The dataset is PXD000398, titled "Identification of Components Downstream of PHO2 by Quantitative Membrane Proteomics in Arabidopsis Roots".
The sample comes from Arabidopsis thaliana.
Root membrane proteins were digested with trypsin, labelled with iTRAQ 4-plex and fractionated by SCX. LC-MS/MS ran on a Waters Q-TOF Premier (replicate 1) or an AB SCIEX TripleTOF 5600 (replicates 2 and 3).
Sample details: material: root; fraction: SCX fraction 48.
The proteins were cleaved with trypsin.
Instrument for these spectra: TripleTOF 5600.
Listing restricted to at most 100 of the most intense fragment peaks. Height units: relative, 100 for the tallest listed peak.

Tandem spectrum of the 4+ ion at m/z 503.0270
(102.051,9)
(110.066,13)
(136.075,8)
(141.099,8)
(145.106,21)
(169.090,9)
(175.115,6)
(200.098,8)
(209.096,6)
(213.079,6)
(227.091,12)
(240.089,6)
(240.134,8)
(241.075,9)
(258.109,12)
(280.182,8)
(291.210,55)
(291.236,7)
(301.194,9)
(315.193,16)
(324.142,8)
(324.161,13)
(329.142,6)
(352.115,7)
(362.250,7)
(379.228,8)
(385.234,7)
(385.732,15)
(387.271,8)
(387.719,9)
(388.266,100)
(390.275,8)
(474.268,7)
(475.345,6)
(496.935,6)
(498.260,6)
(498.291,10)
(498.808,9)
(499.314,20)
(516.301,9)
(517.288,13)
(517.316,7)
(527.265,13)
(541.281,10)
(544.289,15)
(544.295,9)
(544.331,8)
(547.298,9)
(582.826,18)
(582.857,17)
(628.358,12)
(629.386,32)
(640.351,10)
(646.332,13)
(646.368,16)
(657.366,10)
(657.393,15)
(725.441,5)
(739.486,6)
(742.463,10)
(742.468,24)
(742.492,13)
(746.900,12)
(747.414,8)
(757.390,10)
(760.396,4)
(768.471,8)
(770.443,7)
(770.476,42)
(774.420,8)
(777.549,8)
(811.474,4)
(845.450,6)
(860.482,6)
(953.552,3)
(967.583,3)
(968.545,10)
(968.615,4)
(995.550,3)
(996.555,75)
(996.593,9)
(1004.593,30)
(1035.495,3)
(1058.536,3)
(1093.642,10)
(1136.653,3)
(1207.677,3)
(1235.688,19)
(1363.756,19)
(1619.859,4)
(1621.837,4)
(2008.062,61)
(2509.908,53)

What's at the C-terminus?
Lysine, symbol K.

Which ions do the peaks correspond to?
291.210 → y1
388.266 → y2
517.316 → y3
774.420 → y5
845.450 → y6
544.295 → b3
657.393 → b4
770.476 → b5
385.732 → b5 2+
996.555 → b7
582.826 → b9 2+
1235.688 → b10
1363.756 → b11
746.900 → b12 2+
1621.837 → b13
757.390 → y5-NH3
498.260 → y8-H2O 2+
527.265 → b3-NH3
640.351 → b4-NH3
516.301 → a3
629.386 → a4
742.468 → a5
240.134 → PAA internal

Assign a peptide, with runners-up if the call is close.
[+144.1021]-RENLLPEPAAQEEPK[+144.1021] - 99%

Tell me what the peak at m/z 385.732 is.
At m/z 385.732 the ion is b5 2+, which denotes the first 5 residues (RENLL), charge 2+.

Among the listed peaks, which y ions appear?
y1, y2, y3, y5 and y6.

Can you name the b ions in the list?
b3, b4, b5, b7, b9, b10, b11, b12 and b13.